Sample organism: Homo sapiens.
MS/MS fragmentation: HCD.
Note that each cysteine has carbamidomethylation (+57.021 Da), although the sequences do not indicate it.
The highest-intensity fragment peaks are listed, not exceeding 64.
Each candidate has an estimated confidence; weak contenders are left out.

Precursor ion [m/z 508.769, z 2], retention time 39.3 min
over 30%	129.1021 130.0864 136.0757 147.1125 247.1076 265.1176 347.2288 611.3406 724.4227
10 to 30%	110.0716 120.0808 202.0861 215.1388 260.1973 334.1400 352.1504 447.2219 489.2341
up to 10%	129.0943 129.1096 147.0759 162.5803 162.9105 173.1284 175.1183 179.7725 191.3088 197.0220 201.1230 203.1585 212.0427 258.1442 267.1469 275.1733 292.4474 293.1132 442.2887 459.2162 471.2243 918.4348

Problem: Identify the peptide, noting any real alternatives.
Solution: EYLTYSLK (confidence 0.99)

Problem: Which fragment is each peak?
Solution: 129.1021 (y1-H2O), 130.0864 (y1-NH3), 136.0757 (imm(Y)), 147.1125 (y1), 173.1284 (int. SL-CO), 201.1230 (int. SL), 215.1388 (int. LT), 260.1973 (y2), 265.1176 (a2), 293.1132 (b2), 334.1400 (int. TYS-H2O), 347.2288 (y3), 352.1504 (int. TYS), 489.2341 (b4-H2O), 611.3406 (y5), 724.4227 (y6)

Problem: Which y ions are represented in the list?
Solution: y1, y2, y3, y5 and y6.

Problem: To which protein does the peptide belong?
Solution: Guanylate-binding protein 1 (GBP1, P32455), residues 200 to 207.

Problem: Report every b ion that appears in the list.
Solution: b2.

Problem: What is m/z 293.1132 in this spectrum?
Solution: At m/z 293.1132: b2, corresponding to the first 2 residues (EY), charge 1+.